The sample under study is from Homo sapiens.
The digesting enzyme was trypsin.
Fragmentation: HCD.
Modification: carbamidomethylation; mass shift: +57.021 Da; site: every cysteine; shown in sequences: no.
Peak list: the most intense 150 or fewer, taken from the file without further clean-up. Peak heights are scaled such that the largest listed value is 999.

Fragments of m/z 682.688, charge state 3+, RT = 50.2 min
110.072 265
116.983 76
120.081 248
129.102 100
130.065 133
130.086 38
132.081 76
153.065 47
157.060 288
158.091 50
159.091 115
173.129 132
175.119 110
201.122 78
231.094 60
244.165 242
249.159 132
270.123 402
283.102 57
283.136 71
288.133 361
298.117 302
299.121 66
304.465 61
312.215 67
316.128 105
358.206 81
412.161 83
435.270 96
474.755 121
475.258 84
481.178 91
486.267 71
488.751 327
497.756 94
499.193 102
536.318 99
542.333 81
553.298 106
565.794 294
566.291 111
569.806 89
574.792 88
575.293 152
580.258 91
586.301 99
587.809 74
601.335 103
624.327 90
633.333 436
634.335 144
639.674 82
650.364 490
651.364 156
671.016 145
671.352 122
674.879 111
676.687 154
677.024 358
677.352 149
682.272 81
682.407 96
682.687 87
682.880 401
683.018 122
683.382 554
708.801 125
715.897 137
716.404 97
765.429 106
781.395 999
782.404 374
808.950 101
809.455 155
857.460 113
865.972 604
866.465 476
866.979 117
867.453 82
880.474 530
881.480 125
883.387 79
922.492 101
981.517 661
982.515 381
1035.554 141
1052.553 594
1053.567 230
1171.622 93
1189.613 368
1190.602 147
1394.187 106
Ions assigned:
| m/z | ion |
|---|---|
| 175.119 | y1 +R |
| 435.270 | y3 +LF |
| 536.318 | y4 +T |
| 650.364 | y5 +N |
| 781.395 | y6 +M |
| 880.474 | y7 +V |
| 981.517 | y8 +T |
| 1052.553 | y9 +A |
| 1189.613 | y10 +H |
| 715.897 | y12++ +KL |
| 765.429 | y13++ +V |
| 808.950 | y14++ +S |
| 865.972 | y15++ +N |
| 639.674 | y16+++ +W |
| 316.128 | b2 +EW |
| 857.460 | b7 |
| 497.756 | b8++ +H |
| 633.333 | b11++ +ATV |
| 158.091 | y1-NH3 |
| 586.301 | y10-H2O++ |
| 298.117 | b2-H2O |
| 412.161 | b3-H2O |
| 499.193 | b4-H2O |
| 488.751 | b8-H2O++ |
| 574.792 | b10-H2O++ |
| 575.293 | b10-NH3++ |
| 624.327 | b11-H2O++ |
| 288.133 | a2 |
| 676.687 | p-H2O+++ |
| 677.024 | p-NH3+++ |
| 682.687 | p+++ |
| 173.129 | int. TV-CO |
| 201.122 | int. TV |
| 110.072 | H immonium |
| 120.081 | F immonium |
| 159.091 | W immonium |
| 299.121 | b2-H2O isotope |
| 651.364 | y5 isotope |
| 683.018 | p+++ isotope |
| 716.404 | y12++ isotope |
| 782.404 | y6 isotope |
| 809.455 | y14++ isotope |
| 881.480 | y7 isotope |
| 982.515 | y8 isotope |
Match: EWNSVKLHATVMNTLFR (confidence 0.99)
PTMs: none
Chemical formula: C92H144N26O25S
Source protein: Activating signal cointegrator 1 complex subunit 1 (ASCC1, Q8N9N2)
Position in protein: 298-314
Species: Homo sapiens